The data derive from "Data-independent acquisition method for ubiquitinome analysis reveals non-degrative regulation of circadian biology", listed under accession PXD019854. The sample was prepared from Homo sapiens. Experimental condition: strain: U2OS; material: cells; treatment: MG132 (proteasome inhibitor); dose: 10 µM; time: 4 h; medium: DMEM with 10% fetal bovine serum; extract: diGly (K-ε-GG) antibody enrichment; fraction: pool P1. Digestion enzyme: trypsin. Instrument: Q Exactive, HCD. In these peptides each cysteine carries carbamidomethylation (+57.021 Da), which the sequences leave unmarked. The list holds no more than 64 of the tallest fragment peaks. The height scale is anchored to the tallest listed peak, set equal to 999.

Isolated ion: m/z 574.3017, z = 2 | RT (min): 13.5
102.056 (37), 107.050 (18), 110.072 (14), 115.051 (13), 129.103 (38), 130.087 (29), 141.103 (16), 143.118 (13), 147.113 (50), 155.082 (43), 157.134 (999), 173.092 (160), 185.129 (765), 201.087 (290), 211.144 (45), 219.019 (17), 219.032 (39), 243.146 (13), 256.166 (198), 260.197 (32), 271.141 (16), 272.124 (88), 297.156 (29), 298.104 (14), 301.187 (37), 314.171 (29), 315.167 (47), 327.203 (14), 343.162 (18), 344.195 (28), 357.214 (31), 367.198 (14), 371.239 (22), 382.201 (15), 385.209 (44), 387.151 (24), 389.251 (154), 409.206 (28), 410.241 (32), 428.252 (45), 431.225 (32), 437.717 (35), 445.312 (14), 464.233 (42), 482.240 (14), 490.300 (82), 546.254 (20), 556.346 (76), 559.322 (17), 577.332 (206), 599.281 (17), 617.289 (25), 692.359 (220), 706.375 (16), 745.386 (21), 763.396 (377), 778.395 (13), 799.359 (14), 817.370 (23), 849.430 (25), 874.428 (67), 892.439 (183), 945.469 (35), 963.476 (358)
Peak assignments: 147.113 [y1], 389.251 [y2], 490.300 [y3], 577.332 [y4], 692.359 [y5], 763.396 [y6], 382.201 [y6^2], 892.439 [y7], 963.476 [y8], 482.240 [y8^2], 185.129 [b2], 256.166 [b3], 385.209 [b4], 129.103 [y1-H2O], 130.087 [y1-NH3], 371.239 [y2-H2O], 559.322 [y4-H2O], 745.386 [y6-H2O], 874.428 [y7-H2O], 437.717 [y7-H2O^2], 945.469 [y8-H2O], 367.198 [b4-H2O], 157.134 [a2], 357.214 [a4], 173.092 [int AE-CO], 201.087 [int AE], 272.124 [int AEA], 314.171 [int LAE], 344.195 [int TK(gg)], 387.151 [int AEAD], 431.225 [int STK(gg)], 546.254 [int DSTK(gg)], 102.056 [Imm-E]
Best candidate: ALAEADSTK(gg)K, probability 99%
Monoisotopic mass: 1146.5881 Da; Share of listed intensity explained: 85%; Backbone bonds with an ion: 8 of 9; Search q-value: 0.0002; From protein: Zinc finger and BTB domain-containing protein 3 (ZBTB3, Q9H5J0); Residues: 173-182; Organism: Homo sapiens; Neutral mass: 1146.589 Da; Residues whose order the peaks leave open: A1-L2